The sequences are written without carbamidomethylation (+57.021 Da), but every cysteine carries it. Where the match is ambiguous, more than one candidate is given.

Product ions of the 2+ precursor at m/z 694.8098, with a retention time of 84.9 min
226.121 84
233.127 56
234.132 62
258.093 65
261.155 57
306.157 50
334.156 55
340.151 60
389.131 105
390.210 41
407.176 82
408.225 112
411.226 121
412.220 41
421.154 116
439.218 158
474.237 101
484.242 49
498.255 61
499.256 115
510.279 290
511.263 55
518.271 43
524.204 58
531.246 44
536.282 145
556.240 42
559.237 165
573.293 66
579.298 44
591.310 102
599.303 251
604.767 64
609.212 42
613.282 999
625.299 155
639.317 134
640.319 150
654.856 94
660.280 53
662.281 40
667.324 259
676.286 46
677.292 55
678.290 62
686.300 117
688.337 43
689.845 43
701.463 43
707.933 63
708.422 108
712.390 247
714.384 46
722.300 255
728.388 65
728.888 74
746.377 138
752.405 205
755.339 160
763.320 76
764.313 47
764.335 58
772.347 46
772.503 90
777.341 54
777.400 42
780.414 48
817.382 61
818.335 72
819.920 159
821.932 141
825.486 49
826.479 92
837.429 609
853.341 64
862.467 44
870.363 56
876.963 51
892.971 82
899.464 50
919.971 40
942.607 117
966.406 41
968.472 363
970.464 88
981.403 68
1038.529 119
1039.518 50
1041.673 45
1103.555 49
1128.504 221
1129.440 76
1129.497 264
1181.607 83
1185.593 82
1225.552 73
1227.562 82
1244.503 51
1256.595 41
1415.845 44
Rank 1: YPCMGIMQFNK (confidence 0.99)
PTMs: only the fixed ones
Calculated monoisotopic mass: 1387.6087 Da
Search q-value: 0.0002
Precursor neutral mass: 1387.605 Da
Stretches of unproven order: N10-K11
Matched peaks: y10++ = 613.28 | y7 = 837.43 | y8 = 968.47 | y5 = 667.32 | b6 = 722.30 | y9 = 1128.50 | internal PCMGI = 559.24 | y4 = 536.28 | prec-NH3++ = 686.30 | b3 = 421.15 | y3 = 408.23 | internal PCM = 389.13 | internal MQF = 407.18 | y10 = 1225.55 | b8 = 981.40 | b7 = 853.34 | y10-NH3++ = 604.77 | y2 = 261.16 | a2 = 233.13 | y6 = 780.41 | y4-H2O = 518.27 | y9-NH3++ = 556.24 | b5 = 609.21

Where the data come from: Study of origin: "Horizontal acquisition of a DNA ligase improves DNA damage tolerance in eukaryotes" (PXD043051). The sample originates from Adineta vaga. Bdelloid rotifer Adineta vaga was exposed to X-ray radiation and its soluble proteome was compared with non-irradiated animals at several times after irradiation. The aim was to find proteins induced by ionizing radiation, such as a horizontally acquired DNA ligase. The sample: material: whole animal soluble protein extract. Digestion enzyme: trypsin. Spectra from timsTOF Pro.